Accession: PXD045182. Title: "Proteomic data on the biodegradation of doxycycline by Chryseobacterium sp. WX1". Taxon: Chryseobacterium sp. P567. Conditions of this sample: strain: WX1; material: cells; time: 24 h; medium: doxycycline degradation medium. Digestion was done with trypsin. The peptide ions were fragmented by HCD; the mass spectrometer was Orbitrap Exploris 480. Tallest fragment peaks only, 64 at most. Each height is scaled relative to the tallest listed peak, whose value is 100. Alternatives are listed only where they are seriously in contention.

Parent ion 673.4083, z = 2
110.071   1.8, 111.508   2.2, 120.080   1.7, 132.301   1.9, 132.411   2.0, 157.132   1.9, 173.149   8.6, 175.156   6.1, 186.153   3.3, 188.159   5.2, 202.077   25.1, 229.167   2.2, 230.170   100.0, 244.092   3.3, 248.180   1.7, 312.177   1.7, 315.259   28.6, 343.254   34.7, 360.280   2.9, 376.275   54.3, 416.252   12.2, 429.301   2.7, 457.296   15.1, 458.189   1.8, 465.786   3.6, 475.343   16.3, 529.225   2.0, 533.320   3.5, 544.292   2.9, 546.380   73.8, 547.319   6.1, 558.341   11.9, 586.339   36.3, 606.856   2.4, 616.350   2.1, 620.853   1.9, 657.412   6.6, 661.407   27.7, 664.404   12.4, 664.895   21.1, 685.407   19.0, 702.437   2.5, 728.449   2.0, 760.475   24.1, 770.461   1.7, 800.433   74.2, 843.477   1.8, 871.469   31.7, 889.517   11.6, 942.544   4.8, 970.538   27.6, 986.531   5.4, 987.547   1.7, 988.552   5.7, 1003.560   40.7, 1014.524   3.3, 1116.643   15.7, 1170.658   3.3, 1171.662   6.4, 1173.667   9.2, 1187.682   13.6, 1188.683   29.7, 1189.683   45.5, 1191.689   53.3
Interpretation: (+229.16)-INEVDAVK(+229.16) - 0.99
Elemental formula: C54[13C]8H106N12[15N]2O18 | Bonds covered: 7 of 7 | Neutral mass: 1344.802 Da | Specificity: one end was not made by the enzyme | Stretches of unproven order: none
Matched peaks:
376.275 y1
475.343 y2
546.380 y3
661.407 y4
760.475 y5
889.517 y6
1003.560 y7
343.254 b1
457.296 b2
586.339 b3
685.407 b4
800.433 b5
871.469 b6
970.538 b7
986.531 y7-NH3
315.259 a1
429.301 a2
558.341 a3
657.412 a4
843.477 a6
942.544 a7
664.404 precursor-H2O^2
664.895 precursor-NH3^2
244.092 int NE
458.189 int NEVD
230.170 tag ion